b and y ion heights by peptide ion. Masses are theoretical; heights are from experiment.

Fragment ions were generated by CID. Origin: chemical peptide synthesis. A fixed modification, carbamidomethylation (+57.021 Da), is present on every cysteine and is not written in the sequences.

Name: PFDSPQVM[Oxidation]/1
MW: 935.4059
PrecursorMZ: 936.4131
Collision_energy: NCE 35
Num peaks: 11
265.122 2 y2
360.155 4 b3
393.180 1 y3
447.187 9 b4
490.233 64 y4
544.240 4 b5
577.265 15 y5
672.299 18 b6
692.292 3 y6
771.367 100 b7
839.360 2 y7

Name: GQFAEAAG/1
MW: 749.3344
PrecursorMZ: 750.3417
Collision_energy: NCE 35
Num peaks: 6
404.193 3 b4
418.193 1 y5
533.235 11 b5
565.262 5 y6
604.273 39 b6
675.310 100 b7

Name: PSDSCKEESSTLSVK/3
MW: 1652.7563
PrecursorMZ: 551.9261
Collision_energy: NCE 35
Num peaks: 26
185.092 4 b2
246.181 2 y2
300.119 8 b3
333.213 6 y3
338.142 1 b6++
387.151 3 b4
402.663 10 b7++
446.297 5 y4
467.185 9 b8++
510.701 6 b9++
547.182 3 b5
604.740 1 b11++
634.377 17 y6
661.282 2 b12++
675.277 8 b6
677.830 22 y12++
704.798 2 b13++
721.409 25 y7
735.343 63 y13++
754.333 2 b14++
778.859 100 y14++
804.319 1 b7
850.452 15 y8
933.362 2 b8
979.494 8 y9
1107.426 1 b10